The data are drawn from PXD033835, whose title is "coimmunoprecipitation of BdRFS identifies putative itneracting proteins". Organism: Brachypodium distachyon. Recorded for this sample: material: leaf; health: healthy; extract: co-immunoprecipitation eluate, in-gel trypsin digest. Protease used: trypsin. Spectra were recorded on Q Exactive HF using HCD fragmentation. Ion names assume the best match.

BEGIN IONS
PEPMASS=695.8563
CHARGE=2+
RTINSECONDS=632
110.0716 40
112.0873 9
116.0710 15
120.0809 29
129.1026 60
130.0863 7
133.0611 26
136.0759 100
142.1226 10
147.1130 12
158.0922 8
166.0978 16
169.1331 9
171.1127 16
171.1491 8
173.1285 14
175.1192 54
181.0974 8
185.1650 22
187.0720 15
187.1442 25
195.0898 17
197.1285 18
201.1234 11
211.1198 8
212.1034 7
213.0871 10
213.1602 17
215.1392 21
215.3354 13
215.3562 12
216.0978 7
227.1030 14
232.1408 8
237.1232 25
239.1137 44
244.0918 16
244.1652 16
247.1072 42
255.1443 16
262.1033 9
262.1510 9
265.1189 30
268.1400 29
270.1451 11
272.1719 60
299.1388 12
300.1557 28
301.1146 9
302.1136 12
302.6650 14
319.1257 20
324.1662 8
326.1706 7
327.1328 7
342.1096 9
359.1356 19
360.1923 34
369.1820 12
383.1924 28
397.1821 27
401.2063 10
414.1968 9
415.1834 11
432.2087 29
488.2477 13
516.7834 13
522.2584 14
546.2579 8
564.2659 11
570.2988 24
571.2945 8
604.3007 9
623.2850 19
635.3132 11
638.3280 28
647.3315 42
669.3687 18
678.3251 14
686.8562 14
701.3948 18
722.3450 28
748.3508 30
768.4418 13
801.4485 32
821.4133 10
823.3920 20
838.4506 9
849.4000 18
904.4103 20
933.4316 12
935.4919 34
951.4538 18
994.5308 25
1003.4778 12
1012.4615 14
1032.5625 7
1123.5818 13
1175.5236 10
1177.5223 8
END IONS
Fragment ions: y1 (116.0710); y2 (272.1719); y6 (570.2988); y7 (669.3687); y8 (768.4418); y10 (994.5308); y11 (1123.5818); b2 (268.1400); b3 (397.1821); b5 (623.2850); b6 (722.3450); b7 (821.4133); b12^2 (638.3280); y2-NH3 (255.1443); a3 (369.1820); prec-H2O^2 (686.8562); imm(R-NH3) (112.0873)
Call: [Gln->pyro-Glu]-QREPEVVGGPSRP
Confidence: 0.99
Molecular formula: C59H95N19O20
Precursor error: -1.5 ppm
Matched intensity: 19%
Bond coverage: 7 of 12
Source protein: signal-recognition-particle GTPase (LOC100842981, I1ING7)
Residues the ladder does not order: Q1-R2, P4-E5, G8-S11